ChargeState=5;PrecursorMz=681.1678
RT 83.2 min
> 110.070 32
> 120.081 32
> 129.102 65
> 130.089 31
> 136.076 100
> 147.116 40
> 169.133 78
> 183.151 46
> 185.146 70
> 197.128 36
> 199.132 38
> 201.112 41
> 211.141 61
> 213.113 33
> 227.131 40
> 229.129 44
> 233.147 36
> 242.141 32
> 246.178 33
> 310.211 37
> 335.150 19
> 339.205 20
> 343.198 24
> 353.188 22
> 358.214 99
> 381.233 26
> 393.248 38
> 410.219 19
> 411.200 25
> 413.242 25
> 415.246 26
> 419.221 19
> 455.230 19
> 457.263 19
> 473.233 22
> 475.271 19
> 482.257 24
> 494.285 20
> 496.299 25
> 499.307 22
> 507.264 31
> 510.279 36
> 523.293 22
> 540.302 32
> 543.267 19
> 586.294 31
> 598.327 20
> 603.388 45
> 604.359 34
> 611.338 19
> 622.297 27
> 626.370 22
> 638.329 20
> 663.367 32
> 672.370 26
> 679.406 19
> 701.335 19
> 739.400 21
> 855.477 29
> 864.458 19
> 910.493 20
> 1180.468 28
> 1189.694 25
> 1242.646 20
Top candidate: AGLPVLAESTPSKNIDEIVKSAEGQTYPIFVK (toss-up, 60%)
Precursor neutral mass: 3400.803 Da
Fragment annotation:
120.081,immonium F
129.102,y1-18
130.089,y1-17
136.076,immonium Y
197.128,y3^2
246.178,y2
339.205,b4
393.248,y3
603.388,y5

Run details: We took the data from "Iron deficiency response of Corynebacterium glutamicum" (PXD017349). The sample was prepared from Corynebacterium glutamicum ATCC 13032. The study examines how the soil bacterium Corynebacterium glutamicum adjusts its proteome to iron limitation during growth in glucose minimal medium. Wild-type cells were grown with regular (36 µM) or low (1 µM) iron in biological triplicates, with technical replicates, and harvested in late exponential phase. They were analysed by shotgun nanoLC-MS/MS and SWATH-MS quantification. Sample conditions: strain: ATCC 13032; genotype: wild type; material: cells; medium: glucose minimal medium; time: late exponential phase; treatment: regular iron; dose: 36 µM iron. Protease for the digest: trypsin. What were the spectra measured on? TripleTOF 6600.